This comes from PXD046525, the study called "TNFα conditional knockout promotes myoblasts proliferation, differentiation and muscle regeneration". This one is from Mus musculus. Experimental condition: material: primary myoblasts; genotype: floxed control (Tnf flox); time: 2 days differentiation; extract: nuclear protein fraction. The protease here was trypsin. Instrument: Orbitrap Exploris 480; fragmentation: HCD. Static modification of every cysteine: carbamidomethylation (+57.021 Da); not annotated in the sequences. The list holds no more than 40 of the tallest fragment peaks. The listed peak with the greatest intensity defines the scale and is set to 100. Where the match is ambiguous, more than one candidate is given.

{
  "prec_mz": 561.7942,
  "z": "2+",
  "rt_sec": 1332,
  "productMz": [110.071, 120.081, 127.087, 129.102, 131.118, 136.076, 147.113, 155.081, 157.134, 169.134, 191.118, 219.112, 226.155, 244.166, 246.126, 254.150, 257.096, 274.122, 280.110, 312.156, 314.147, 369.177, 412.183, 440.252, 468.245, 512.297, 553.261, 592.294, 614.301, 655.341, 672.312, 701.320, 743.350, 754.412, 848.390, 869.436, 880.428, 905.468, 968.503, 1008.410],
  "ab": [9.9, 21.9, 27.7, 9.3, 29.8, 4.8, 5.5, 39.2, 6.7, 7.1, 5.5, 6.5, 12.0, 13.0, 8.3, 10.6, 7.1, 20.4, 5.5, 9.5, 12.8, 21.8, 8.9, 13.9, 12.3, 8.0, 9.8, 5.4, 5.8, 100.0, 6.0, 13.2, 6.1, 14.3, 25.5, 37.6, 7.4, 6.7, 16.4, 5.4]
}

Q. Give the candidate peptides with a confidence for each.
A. GPVDVPGGEAPK
How sure: near certain
Alternatives: none

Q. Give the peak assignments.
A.
127.09,a2
129.10,y1-18
147.11,y1
155.08,b2
226.16,a3
244.17,y2
254.15,b3
312.16,internal PVD
369.18,b4
412.18,internal PGGEA
440.25,a5
468.25,b5
655.34,y7
754.41,y8
869.44,y9
968.50,y10

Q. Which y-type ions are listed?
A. y1, y2, y7, y8, y9 and y10.

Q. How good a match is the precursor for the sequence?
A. Taking 561.7931 as the calculated m/z, the error equals +1.9 ppm.

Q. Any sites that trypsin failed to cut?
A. None.